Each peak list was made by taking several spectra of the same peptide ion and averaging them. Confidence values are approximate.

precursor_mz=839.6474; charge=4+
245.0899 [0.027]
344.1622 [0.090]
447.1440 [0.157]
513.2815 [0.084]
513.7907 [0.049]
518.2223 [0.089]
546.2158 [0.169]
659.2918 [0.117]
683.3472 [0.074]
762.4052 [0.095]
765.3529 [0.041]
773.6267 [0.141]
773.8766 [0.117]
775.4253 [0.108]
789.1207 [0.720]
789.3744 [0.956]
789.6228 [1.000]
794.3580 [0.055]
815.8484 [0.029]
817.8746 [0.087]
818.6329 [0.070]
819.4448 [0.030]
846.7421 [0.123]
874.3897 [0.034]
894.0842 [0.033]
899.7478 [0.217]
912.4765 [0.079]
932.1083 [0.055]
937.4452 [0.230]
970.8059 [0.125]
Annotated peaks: 775.43 y(6); 912.48 y(7); 513.28 y(8)^2; 762.41 y(14)^2; 899.75 y(24)^3; 937.45 y(25)^3; 789.12 y(28)^4; 817.87 y(29)^4; 447.14 b(4); 546.22 b(5); 659.29 b(6); 518.22 a(5); 344.16 int. PM(ox)V; 513.79 y(8)^2 iso1; 789.37 y(28)^4 iso1; 789.62 y(28)^4 iso2
Hits:
#1 SDPM(ox)VLC(cam)TMEESGEHIIAGAGELHLEIC(cam)LK	about even

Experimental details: Origin (species): Zea mays. The spectra were recorded with CID fragmentation.